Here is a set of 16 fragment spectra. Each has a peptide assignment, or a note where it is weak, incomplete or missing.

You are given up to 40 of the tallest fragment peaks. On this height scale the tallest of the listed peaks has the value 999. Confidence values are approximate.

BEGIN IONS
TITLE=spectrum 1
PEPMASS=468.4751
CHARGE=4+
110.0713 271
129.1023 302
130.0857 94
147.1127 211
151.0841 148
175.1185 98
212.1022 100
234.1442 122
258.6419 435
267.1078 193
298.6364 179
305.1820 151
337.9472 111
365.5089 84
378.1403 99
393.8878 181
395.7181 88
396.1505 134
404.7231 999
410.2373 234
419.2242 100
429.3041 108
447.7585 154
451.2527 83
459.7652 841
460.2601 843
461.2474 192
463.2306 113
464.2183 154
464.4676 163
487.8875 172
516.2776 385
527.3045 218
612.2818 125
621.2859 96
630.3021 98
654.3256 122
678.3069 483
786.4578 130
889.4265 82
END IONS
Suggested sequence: HEEAPGHRPT[+27.9949]TNPNASK
Probability correct: 45%
Next best: HEEAPGHRPTT[+27.9949]NPNASK (45%)
The site of the modification is ambiguous.
Source protein: Cysteine and glycine-rich protein 1 (CSRP1, P21291); Residues: 92-108; Species: Homo sapiens
Explained peaks under the best match: Imm-H = 110.07; y(1)-H2O = 129.10; y(1)-NH3 = 130.09; y(1) = 147.11; y(2) = 234.14; y(5) 2+ = 258.64; b(2) = 267.11; y(3) = 305.18; b(3)-H2O = 378.14; b(3) = 396.15; y(4) = 419.22; precursor-NH3 4+ = 464.22; precursor-NH3 4+ 13C = 464.47; y(5) = 516.28; b(11)-H2O 2+ = 612.28; b(11) 2+ = 621.29; y(12) 2+ = 654.33; b(12) 2+ = 678.31

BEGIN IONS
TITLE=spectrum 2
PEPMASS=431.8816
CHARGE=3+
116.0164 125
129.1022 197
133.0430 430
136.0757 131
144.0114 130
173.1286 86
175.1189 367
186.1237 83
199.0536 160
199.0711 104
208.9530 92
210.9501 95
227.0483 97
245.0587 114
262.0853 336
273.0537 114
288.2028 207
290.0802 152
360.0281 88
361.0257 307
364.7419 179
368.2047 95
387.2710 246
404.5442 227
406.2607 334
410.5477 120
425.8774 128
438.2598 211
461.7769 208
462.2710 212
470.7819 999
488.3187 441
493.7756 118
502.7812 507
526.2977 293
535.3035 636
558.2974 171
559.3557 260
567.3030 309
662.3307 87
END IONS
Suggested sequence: C[+57.0215]EEMK[+57.0215]ATVIR
Probability correct: 55%
Next best: C[+57.0215]EEM[+57.0215]KATVIR (20%)
The site of the modification is ambiguous.
Explained peaks under the best match: a(1) = 133.04; y(1) = 175.12; a(2) = 262.09; y(2) = 288.20; b(2) = 290.08; y(3) = 387.27; precursor-H2O 3+ = 425.88; y(7) 2+ = 438.26; y(4) = 488.32; y(8)-H2O 2+ = 493.78; y(8) 2+ = 502.78; y(9)-H2O 2+ = 558.30; y(5) = 559.36; y(9) 2+ = 567.30

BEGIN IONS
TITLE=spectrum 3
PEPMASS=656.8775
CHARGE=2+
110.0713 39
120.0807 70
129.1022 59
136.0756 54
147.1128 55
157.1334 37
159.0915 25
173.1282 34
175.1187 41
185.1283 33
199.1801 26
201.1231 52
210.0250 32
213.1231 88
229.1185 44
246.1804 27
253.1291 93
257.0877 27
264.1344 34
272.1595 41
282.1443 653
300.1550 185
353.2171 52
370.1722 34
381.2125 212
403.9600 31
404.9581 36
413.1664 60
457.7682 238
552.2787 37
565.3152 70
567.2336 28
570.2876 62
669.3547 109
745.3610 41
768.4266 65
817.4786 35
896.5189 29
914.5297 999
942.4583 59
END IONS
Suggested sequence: [+27.9949]-LASVPGSQTVVVK
Probability correct: 80%
Next best: LAS[+27.9949]VPGSQTVVVK (5%)
The site of the modification is ambiguous.
Source protein: Podocalyxin (PODXL, O00592); Residues: 399-411; Species: Homo sapiens
Explained peaks under the best match: y(1)-H2O = 129.10; y(1) = 147.11; int TV-CO = 173.13; a(2) = 185.13; int TV = 201.12; b(2) = 213.12; y(2) = 246.18; a(3) = 272.16; b(3)-H2O = 282.14; b(3) = 300.16; int PGSQ = 370.17; b(4)-H2O = 381.21; y(9) 2+ = 457.77; int PGSQTV = 570.29; y(8) = 817.48; y(9)-H2O = 896.52; y(9) = 914.53

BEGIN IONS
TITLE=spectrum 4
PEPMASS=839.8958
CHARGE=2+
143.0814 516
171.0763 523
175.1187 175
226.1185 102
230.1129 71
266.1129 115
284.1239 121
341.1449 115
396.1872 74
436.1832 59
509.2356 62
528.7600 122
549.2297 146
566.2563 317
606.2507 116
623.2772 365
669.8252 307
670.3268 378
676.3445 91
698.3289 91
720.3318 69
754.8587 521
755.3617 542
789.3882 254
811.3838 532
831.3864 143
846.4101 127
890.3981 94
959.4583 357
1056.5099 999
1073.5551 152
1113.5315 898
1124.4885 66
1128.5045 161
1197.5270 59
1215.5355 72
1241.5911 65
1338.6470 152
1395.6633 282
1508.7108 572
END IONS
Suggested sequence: GP[+15.9949]P[+15.9949]GPQGPP[+15.9949]GP[+15.9949]P[+15.9949]GPSFR
Probability correct: 60%
Next best: GP[+15.9949]P[+15.9949]GPQGPP[+15.9949]GPP[+15.9949]GP[+15.9949]SFR (5%)
The site of the modification is ambiguous.
Explained peaks under the best match: a(2) = 143.08; b(2) = 171.08; y(1) = 175.12; int PQ = 226.12; b(3)-H2O = 266.11; b(3) = 284.12; b(4) = 341.14; int P[+15.9949]GPQ = 396.19; int P[+15.9949]P[+15.9949]GPQ = 509.24; y(10) 2+ = 528.76; b(6)-NH3 = 549.23; b(6) = 566.26; b(7)-NH3 = 606.25; b(7) = 623.28; y(13) 2+ = 669.83; y(13) 2+ 13C = 670.33; y(6) = 676.34; y(14) 2+ = 698.33; b(8) = 720.33; y(15) 2+ = 754.86; y(15) 2+ 13C = 755.36; y(7) = 789.39; y(16) 2+ = 811.38; precursor-NH3 2+ = 831.39; y(8) = 846.41; b(10) = 890.40; y(9) = 959.46; y(10) = 1056.51; y(11) = 1113.53; y(12) = 1241.59; y(13) = 1338.65; y(14) = 1395.66; y(15) = 1508.71

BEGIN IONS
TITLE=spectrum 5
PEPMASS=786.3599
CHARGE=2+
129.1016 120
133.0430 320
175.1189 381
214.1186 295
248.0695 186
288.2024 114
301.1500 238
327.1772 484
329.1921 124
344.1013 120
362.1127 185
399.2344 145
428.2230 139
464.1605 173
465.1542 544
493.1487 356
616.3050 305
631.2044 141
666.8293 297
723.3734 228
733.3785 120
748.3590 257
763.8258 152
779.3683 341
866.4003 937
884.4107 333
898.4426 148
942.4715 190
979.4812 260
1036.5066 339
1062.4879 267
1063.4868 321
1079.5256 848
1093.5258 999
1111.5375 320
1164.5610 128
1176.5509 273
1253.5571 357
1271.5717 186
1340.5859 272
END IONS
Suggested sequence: unknown

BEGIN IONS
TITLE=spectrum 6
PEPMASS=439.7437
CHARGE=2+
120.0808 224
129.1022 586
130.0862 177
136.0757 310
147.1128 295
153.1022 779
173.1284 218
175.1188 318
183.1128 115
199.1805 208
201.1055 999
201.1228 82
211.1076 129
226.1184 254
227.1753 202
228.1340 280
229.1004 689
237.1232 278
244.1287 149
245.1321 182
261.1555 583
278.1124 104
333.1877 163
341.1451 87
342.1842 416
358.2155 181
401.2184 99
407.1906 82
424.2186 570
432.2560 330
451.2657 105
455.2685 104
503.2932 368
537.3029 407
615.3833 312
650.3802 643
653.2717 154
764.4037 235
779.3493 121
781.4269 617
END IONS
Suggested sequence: PMLLYNK
Probability correct: 99%
Next best: none in contention
Mods: none; Calculated monoisotopic mass: 877.4732 Da; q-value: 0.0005; Source protein: Neprilysin (MME, P08473); Residues: 296-302; Species: Homo sapiens; Cleavage: one end was not made by the enzyme; Order not shown by the fragments: none
Explained peaks: y(1)-H2O = 129.10; y(1)-NH3 = 130.09; Imm-Y = 136.08; y(1) = 147.11; int LL-CO = 199.18; a(2) = 201.11; int LL = 227.18; b(2) = 229.10; y(2)-NH3 = 244.13; int ML = 245.13; y(2) = 261.16; int YN = 278.11; b(3) = 342.18; int MLL = 358.22; y(3)-NH3 = 407.19; y(3) = 424.22; b(4) = 455.27; y(4) = 537.30; y(5) = 650.38; y(6)-NH3 = 764.40; y(6) = 781.43

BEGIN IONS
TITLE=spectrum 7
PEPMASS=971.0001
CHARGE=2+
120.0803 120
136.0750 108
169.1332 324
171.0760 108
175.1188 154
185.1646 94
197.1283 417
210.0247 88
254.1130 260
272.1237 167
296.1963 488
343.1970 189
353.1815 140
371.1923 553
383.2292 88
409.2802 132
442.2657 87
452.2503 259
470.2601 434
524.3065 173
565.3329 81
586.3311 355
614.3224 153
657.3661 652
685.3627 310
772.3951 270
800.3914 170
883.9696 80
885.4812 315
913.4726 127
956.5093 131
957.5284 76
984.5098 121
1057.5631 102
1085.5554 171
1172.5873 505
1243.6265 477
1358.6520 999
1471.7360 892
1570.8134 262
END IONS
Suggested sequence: SSPVVIDAST[+27.9949]AIDAPSNLR
Probability correct: 35%
Next best: SSPVVIDAS[+27.9949]TAIDAPSNLR (30%); SSPVVIDASTAIDAPS[+27.9949]NLR (20%)
The site of the modification is ambiguous.
Source protein: Fibronectin (FN1, P02751); Residues: 1983-2001; Species: Homo sapiens
Explained peaks under the best match: int PV-CO = 169.13; y(1) = 175.12; int PV = 197.13; b(3)-H2O = 254.11; b(3) = 272.12; int PVV = 296.20; a(4) = 343.20; b(4)-H2O = 353.18; b(4) = 371.19; int SPVV = 383.23; int PVVI = 409.28; a(5) = 442.27; b(5)-H2O = 452.25; b(5) = 470.26; int PVVID = 524.31; b(6)-H2O = 565.33; y(5) = 586.33; y(6) = 657.37; y(7) = 772.40; y(17) 2+ = 883.97; y(8) = 885.48; y(9) = 956.51; y(10) = 1085.56; y(11) = 1172.59; y(12) = 1243.63; y(13) = 1358.65; y(14) = 1471.74; y(15) = 1570.81

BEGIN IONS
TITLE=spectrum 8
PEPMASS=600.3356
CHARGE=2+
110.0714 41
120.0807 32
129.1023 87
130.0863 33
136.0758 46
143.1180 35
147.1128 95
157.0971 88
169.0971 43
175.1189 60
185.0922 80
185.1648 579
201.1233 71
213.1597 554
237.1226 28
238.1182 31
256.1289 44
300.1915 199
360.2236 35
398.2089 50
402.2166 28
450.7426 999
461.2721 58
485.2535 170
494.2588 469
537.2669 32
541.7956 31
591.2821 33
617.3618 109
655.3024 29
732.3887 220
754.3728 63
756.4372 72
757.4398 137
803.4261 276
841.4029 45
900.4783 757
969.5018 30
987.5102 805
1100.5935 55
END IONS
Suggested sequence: VLSPADK[+27.9949]TNVK
Probability correct: 90%
Next best: none in contention
Mods: formylation on K7; Calculated monoisotopic mass: 1198.6558 Da; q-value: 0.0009; Source protein: Hemoglobin subunit alpha (HBA1, P69905); Residues: 2-12; Species: Homo sapiens; Order not shown by the fragments: N9-V10
Explained peaks: y(1)-H2O = 129.10; y(1)-NH3 = 130.09; y(1) = 147.11; int SP-CO = 157.10; int PA = 169.10; int SP = 185.09; a(2) = 185.16; int LS = 201.12; b(2) = 213.16; int SPA-H2O = 238.12; int SPA = 256.13; b(3) = 300.19; y(3) = 360.22; y(7) 2+ = 402.22; y(8) 2+ = 450.74; y(4) = 461.27; y(9)-H2O 2+ = 485.25; y(9) 2+ = 494.26; y(10)-H2O 2+ = 541.80; y(5) = 617.36; int PADK[+27.9949]TN = 655.30; y(6) = 732.39; y(7) = 803.43; y(8) = 900.48; y(9)-H2O = 969.50; y(9) = 987.51; y(10) = 1100.59

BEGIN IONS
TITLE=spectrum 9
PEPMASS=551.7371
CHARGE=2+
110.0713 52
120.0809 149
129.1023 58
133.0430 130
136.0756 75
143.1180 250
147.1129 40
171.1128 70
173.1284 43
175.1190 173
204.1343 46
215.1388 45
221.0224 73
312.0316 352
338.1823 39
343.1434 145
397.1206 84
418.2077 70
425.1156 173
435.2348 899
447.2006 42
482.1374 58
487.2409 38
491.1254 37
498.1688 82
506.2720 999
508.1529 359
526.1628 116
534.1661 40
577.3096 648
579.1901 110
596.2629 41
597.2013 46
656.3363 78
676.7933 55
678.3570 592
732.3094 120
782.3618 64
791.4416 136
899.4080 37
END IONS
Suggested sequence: C[+47.9847]C[+57.0215]ITAAPYR
Probability correct: 90%
Next best: none in contention
Mods: trioxidation on C1 and carbamidomethylation on C2; Calculated monoisotopic mass: 1101.4583 Da; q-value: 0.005; Order not shown by the fragments: C1-C2
Explained peaks: Imm-C(cam) = 133.04; Imm-Y = 136.08; y(1) = 175.12; int IT = 215.14; b(2) = 312.03; y(2) = 338.18; a(3) = 397.12; y(3)-NH3 = 418.21; b(3) = 425.12; y(3) = 435.23; a(4) = 498.17; y(4) = 506.27; b(4)-H2O = 508.15; b(4) = 526.16; y(5) = 577.31; b(5)-H2O = 579.19; b(5) = 597.20; y(6) = 678.36; y(7) = 791.44

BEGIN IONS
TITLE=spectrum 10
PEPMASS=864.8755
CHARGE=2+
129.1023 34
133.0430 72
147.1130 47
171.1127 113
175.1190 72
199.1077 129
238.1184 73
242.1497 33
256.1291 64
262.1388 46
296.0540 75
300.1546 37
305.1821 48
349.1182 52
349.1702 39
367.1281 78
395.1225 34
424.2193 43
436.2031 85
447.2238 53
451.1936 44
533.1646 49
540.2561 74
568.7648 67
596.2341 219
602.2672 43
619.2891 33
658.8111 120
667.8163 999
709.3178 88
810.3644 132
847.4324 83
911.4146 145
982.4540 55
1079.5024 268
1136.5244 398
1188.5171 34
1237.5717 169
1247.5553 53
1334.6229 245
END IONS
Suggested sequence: GC[+47.9847]SVPTGPATTIC[+57.0215]SSDK
Probability correct: 85%
Next best: none in contention
Mods: trioxidation on C2 and carbamidomethylation on C13; Calculated monoisotopic mass: 1727.7342 Da; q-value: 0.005; Source protein: Keratin-associated protein 3-3 (KRTAP3-3, Q9BYR6); Residues: 8-24; Species: Homo sapiens; Order not shown by the fragments: G1-S3
Explained peaks: y(1)-H2O = 129.10; Imm-C(cam) = 133.04; y(1) = 147.11; int PT-CO = 171.11; int PT = 199.11; int PTG-H2O = 238.12; int PTG = 256.13; y(2) = 262.14; b(3) = 296.05; y(3) = 349.17; a(4) = 367.13; b(4) = 395.12; int PTGPA = 424.22; y(4) = 436.20; y(10) 2+ = 540.26; y(11) 2+ = 568.76; y(5) = 596.23; y(12) 2+ = 619.29; y(13)-H2O 2+ = 658.81; y(13) 2+ = 667.82; y(6) = 709.32; y(7) = 810.36; y(8) = 911.41; y(9) = 982.45; y(10) = 1079.50; y(11) = 1136.52; y(12) = 1237.57; y(13) = 1334.62

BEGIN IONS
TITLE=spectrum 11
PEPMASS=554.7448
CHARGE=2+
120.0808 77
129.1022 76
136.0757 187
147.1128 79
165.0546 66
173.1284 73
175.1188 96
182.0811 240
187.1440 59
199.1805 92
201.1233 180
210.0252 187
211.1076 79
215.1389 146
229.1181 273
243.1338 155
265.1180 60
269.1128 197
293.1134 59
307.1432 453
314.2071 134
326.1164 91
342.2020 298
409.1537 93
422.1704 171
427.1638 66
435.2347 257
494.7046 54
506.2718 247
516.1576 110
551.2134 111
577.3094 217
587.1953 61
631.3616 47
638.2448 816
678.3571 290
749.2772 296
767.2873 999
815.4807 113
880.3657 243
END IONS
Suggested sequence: [+27.9949]-SLLESEDC[+57.0215]K
Probability correct: 60%
Next best: S[+27.9949]LLESEDC[+57.0215]K (30%)
The site of the modification is ambiguous.
Explained peaks under the best match: y(1)-H2O = 129.10; y(1) = 147.11; a(2) = 201.12; b(2)-H2O = 211.11; int LE-CO = 215.14; b(2) = 229.12; int LE = 243.13; y(2) = 307.14; a(3) = 314.21; b(3) = 342.20; y(3) = 422.17; y(4) = 551.21; y(5) = 638.24; y(6)-H2O = 749.28; y(6) = 767.29; y(7) = 880.37

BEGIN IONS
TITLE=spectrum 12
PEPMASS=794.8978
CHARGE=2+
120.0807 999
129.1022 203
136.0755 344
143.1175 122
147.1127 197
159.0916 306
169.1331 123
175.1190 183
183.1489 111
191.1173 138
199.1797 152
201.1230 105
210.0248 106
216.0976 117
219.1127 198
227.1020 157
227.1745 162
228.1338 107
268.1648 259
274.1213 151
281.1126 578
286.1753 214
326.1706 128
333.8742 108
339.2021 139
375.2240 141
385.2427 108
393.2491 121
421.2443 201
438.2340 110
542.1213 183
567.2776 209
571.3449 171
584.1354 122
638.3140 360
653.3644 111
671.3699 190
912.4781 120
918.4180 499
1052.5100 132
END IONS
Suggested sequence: VSVVANTPSGPVEAFD
Probability correct: 90%
Next best: none in contention
Mods: none; Calculated monoisotopic mass: 1587.7781 Da; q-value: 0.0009; Source protein: Collagen alpha-3(VI) chain (COL6A3, P12111); Residues: 1887-1902; Species: Homo sapiens; Cleavage: one end was not made by the enzyme; Order not shown by the fragments: V1-V3, A5-T7, P8-G10, P11-A14, F15-D16
Explained peaks: Imm-F = 120.08; b(3)-H2O = 268.16; y(2) = 281.11; b(3) = 286.18; int PVE = 326.17; b(4) = 385.24; int PSGPV = 438.23; int PSGPVE = 567.28; b(7)-H2O = 653.36; b(7) = 671.37; b(10) = 912.48; y(9) = 918.42

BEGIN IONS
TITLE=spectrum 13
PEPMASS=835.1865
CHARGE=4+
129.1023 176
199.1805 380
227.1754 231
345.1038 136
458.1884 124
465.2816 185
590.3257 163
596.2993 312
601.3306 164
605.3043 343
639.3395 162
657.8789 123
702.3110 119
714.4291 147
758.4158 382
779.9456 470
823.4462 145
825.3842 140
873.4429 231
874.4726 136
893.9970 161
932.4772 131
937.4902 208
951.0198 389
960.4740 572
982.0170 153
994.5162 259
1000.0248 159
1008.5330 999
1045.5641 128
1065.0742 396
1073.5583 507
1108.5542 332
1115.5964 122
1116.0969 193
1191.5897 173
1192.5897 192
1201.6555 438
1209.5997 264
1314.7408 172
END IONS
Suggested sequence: IITHPNFNGNTLDNDIMLIKLSS[+27.9949]PATLNSR
Probability correct: 85%
Next best: none in contention
Mods: formylation on S23; Calculated monoisotopic mass: 3336.7136 Da; Source protein: Trypsin (P00761); Residues: 78-107; Species: Sus scrofa; Order not shown by the fragments: T3-H4, P5-F7, D15-L18, P24-A25, T26-R30
Explained peaks: a(2) = 199.18; b(2) = 227.18; int DND = 345.10; int LDND = 458.19; b(4) = 465.28; y(5) = 590.33; b(11)-H2O 2+ = 596.30; y(11) 2+ = 601.33; b(11) 2+ = 605.30; y(12) 2+ = 657.88; y(7) = 758.42; b(7) = 823.45; b(15)-NH3 2+ = 825.38; y(8) = 873.44; y(16) 2+ = 894.00; b(8) = 937.49; y(17) 2+ = 951.02; y(9) = 960.47; b(9) = 994.52; y(18) 2+ = 1008.53; y(19) 2+ = 1065.07; y(10) = 1073.56; b(10) = 1108.55; y(20) 2+ = 1115.60; y(20) 2+ 13C = 1116.10; b(11)-H2O = 1191.59; b(11)-H2O 13C = 1192.59; y(11) = 1201.66; b(11) = 1209.60; y(12) = 1314.74

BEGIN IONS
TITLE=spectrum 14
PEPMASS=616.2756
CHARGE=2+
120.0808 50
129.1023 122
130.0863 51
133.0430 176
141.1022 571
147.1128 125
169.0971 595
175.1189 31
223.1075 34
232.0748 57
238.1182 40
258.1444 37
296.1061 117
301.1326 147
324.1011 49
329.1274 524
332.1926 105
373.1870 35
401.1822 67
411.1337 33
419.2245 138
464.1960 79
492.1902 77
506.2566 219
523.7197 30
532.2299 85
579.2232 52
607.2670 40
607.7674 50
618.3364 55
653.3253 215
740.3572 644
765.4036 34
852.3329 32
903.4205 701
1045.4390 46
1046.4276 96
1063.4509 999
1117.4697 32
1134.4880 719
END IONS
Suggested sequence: PAC[+57.0215]YSFSSGQK
Probability correct: 99%
Next best: none in contention
Mods: carbamidomethylation on C3; Calculated monoisotopic mass: 1230.5339 Da; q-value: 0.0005; Source protein: Keratin-associated protein 10-9 (KRTAP10-9, P60411); Residues: 279-289; Species: Homo sapiens; Order not shown by the fragments: G9-Q10
Explained peaks: Imm-F = 120.08; y(1)-H2O = 129.10; y(1)-NH3 = 130.09; Imm-C(cam) = 133.04; a(2) = 141.10; y(1) = 147.11; b(2) = 169.10; int AC[+57.0215] = 232.07; y(2)-NH3 = 258.14; int C[+57.0215]Y-CO = 296.11; a(3) = 301.13; int C[+57.0215]Y = 324.10; b(3) = 329.13; y(3) = 332.19; int C[+57.0215]YS = 411.13; y(4) = 419.22; a(4) = 464.20; b(4) = 492.19; y(5) = 506.26; y(9)-NH3 2+ = 523.72; y(9) 2+ = 532.23; b(5) = 579.22; precursor-H2O 2+ = 607.27; precursor-H2O 2+ 13C = 607.77; y(6) = 653.33; y(7) = 740.36; y(8) = 903.42; y(9)-H2O = 1045.44; y(9)-NH3 = 1046.43; y(9) = 1063.45; y(10)-NH3 = 1117.47; y(10) = 1134.49

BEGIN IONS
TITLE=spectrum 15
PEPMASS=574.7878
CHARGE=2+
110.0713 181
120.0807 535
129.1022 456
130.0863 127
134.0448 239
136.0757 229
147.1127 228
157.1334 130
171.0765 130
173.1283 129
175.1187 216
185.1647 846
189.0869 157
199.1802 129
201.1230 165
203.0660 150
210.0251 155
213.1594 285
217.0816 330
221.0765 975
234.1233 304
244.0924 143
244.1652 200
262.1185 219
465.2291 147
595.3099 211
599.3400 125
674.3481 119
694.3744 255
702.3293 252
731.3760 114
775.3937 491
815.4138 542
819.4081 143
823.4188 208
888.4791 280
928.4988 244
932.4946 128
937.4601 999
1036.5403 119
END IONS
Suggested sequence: TDLEKDIISD
Probability correct: 99%
Next best: none in contention
Mods: none; Calculated monoisotopic mass: 1147.5608 Da; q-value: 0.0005; Cleavage: one end was not made by the enzyme; Order not shown by the fragments: T1-D2, E4-D6
Explained peaks: y(1) = 134.04; a(2) = 189.09; y(2)-H2O = 203.07; b(2) = 217.08; y(2) = 221.08; b(6) = 702.33; b(7) = 815.41; y(7) = 819.41; b(8) = 928.50; y(8) = 932.49

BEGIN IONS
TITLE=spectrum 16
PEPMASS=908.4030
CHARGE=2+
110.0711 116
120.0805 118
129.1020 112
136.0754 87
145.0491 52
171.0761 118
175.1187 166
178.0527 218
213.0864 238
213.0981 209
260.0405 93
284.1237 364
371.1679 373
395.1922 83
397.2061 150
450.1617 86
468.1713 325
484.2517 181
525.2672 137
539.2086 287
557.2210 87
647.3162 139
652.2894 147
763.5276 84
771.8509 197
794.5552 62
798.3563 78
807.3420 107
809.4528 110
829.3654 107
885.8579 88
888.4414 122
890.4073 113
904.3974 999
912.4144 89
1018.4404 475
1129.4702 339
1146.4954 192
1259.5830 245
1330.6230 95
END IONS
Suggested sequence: EGSPDALQNPC[+57.0215]YIGTHG
Probability correct: 99%
Next best: none in contention
Mods: carbamidomethylation on C11; Calculated monoisotopic mass: 1814.7894 Da; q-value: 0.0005; Source protein: Nidogen-1 (NID1, P14543); Residues: 662-678; Species: Homo sapiens; Cleavage: one end was not made by the enzyme; Order not shown by the fragments: E1-S3, P4-D5, G14-T15, H16-G17
Explained peaks: Imm-H = 110.07; Imm-Y = 136.08; int PD = 213.09; y(2) = 213.10; int PDA = 284.12; y(4) = 371.17; int PDAL = 397.21; b(5)-H2O = 468.17; y(5) = 484.25; int PDALQ = 525.27; b(6)-H2O = 539.21; b(6) = 557.22; y(6) = 647.32; b(7)-H2O = 652.29; y(14) 2+ = 771.85; b(8) = 798.36; y(7) = 807.34; y(8) = 904.40; b(9) = 912.41; y(9) = 1018.44; y(10)-NH3 = 1129.47; y(10) = 1146.50; y(11) = 1259.58; y(12) = 1330.62

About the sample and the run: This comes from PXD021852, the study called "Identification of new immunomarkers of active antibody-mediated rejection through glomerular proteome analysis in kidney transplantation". The biological source of the sample is Homo sapiens. Enzymatic digestion was performed using trypsin. MS/MS acquired on Orbitrap Fusion Lumos.